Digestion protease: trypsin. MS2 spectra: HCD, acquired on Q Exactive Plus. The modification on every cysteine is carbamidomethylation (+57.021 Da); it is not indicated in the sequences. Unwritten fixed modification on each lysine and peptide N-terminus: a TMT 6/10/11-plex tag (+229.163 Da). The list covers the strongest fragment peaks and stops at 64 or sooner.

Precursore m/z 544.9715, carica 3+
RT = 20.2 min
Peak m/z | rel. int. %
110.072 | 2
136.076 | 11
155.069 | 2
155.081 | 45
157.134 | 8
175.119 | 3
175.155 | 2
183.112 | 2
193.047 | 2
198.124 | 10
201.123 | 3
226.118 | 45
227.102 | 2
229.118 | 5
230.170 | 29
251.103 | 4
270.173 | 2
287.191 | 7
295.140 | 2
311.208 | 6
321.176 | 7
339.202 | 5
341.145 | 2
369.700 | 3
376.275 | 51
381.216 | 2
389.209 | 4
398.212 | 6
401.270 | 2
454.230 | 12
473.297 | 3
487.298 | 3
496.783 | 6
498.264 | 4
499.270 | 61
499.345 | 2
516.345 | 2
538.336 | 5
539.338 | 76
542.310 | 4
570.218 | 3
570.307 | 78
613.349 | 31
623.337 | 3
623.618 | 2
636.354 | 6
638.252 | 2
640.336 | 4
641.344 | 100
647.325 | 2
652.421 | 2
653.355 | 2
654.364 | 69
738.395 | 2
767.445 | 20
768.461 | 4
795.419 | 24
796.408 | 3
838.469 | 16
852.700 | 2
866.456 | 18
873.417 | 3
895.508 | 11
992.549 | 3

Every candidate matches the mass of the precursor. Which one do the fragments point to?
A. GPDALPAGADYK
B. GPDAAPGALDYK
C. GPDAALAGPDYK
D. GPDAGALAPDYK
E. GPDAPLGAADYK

Result: B, GPDAAPGALDYK.

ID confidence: 99%
What each peak is:
imm(Y): 136.076
internal-PG: 155.081
internal-LD-CO: 201.123
internal-APG: 226.118
internal-LD: 229.118
whole tag: 230.170
y2(2+): 270.173
b1: 287.191
internal-PGAL: 339.202
y1: 376.275
internal-PGALD: 454.230
y7(2+): 496.783
b3: 499.270
y2: 539.338
a4: 542.310
b4: 570.307
a5: 613.349
b5-H2O: 623.337
y3-H2O: 636.354
b5: 641.344
y3: 654.364
b6: 738.395
y4: 767.445
b7: 795.419
b8: 866.456
y6: 895.508